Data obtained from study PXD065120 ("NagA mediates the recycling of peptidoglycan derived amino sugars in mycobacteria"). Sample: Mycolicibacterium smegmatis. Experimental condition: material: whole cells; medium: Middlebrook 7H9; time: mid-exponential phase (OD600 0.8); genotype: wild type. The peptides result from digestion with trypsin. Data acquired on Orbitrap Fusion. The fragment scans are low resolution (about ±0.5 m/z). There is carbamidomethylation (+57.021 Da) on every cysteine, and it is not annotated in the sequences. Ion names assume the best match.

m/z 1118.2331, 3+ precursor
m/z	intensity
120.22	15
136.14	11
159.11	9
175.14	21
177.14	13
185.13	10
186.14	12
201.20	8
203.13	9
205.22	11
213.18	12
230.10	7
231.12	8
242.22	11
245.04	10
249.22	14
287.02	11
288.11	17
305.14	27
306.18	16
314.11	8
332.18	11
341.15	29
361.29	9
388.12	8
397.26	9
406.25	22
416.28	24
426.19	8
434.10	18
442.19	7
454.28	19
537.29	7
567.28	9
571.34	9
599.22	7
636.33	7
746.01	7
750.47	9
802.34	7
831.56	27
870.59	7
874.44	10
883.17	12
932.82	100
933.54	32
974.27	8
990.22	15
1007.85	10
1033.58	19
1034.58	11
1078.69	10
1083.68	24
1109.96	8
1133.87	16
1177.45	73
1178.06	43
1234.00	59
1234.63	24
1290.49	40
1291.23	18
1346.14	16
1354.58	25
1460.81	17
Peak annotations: 932.82 [y(16)^2], 1177.45 [y(20)^2], 1234.00 [y(21)^2], 1290.49 [y(22)^2], 831.56 [y(7)], 305.14 [a(4)], 1354.58 [y(23)^2], 416.28 [y(7)^2 or b(5)-H2O], 175.14 [y(1)], 1033.58 [y(9)], 454.28 [y(4)-H2O], 434.10 [b(5)], 288.11 [y(2)], 1133.87 [y(19)^2], 990.22 [y(17)^2], 186.14 [b(3)], 883.17 [y(15)^2], 1034.58 [y(9) isotope], 1007.85 [y(26)^3], 159.11 [imm W], 571.34 [y(5)], 201.20 [y(3)^2]
Possible peptides:
1) GAGFTPDQLLSTWDVRPFSEDSDFLVAILR, firm, 99%
Formula: C153H230N38O47
Matched intensity: 51%
Bonds covered: 17 of 29
Source protein: SAM-dependent methyltransferase (MSMEG_3430, A0QXU6)
Precursor neutral mass: 3351.677 Da
Stretches of unproven order: G1-G3, P6-D7, T12-W13, R16-D21, S22-D23, F24-L25, V26-A27